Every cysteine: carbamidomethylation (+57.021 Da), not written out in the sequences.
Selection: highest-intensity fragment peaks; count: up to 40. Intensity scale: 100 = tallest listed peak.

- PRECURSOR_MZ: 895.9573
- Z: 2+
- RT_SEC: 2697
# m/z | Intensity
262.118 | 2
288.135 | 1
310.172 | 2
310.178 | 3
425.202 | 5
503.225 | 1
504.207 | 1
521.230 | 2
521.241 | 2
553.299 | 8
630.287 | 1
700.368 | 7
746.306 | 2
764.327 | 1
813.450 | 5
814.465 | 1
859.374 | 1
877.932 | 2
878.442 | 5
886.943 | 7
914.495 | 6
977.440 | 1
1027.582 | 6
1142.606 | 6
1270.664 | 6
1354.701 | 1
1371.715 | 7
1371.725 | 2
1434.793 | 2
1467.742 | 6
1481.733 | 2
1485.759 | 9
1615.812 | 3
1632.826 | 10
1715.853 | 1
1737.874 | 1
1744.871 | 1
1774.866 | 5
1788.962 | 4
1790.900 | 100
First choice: GTFNTQDLTLFKDYK
How sure: very strong
Mods: none
Molecular formula: C82H123N19O26
Monoisotopic mass: 1789.8887 Da
Intensity explained: 87%
Bonds covered: 12 of 14
Termini: one end was not made by the enzyme
Annotation: 310.178: y2 +YK, 425.202: y3 +D, 553.299: y4 +K, 700.368: y5 +F, 813.450: y6 +L, 914.495: y7 +T, 1027.582: y8 +L, 1142.606: y9 +D, 1270.664: y10 +Q, 1371.715: y11 +T, 1485.759: y12 +N, 1632.826: y13 +F, 521.241: b5, 764.327: b7 +QD, 1481.733: b13, 1354.701: y11-17, 1467.742: y12-18, 1615.812: y13-17, 1715.853: y14-18, 288.135: b3-18, 503.225: b5-18, 504.207: b5-17, 746.306: b7-18, 886.943: prec-18(2+), 1790.900: prec, 262.118: internal-FN

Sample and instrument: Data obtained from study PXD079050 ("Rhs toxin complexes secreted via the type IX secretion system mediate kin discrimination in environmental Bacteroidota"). Species sampled: Chryseobacterium nematophagum. Recorded for this sample: material: culture supernatant (secreted proteins); genotype: wild type; time: overnight culture; extract: TCA precipitation. Proteins were cut into peptides with trypsin. Instrument used: timsTOF HT.